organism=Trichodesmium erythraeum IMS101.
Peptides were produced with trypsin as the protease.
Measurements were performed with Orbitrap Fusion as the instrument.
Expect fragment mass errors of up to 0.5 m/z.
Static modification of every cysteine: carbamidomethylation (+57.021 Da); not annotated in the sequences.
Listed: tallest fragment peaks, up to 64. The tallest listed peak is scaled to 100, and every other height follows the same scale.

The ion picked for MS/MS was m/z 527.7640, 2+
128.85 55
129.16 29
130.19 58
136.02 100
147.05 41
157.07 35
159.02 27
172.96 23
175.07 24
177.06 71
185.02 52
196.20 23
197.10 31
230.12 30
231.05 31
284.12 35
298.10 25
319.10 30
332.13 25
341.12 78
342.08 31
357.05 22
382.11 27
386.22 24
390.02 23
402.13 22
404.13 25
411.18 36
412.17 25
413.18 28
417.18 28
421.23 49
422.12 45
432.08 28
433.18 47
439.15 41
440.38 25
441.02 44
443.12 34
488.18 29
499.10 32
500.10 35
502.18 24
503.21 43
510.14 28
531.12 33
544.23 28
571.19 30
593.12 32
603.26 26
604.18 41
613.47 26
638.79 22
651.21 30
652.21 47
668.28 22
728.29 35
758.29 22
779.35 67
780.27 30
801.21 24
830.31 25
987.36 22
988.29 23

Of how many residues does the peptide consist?
The peptide is 9 residues long.

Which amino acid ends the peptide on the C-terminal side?
A = alanine.

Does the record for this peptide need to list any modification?
None to report.

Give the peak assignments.
177.06: y(2), 404.13: y(4), 439.15: b(3), 651.21: b(5), 779.35: b(6), 159.02: y(2)-18, 386.22: y(4)-18, 502.18: y(5)-17, 421.23: b(3)-18, 411.18: a(3), 136.02: imm Y, 780.27: b(6) M+1

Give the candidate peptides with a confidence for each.
KYFPDQVSA 95%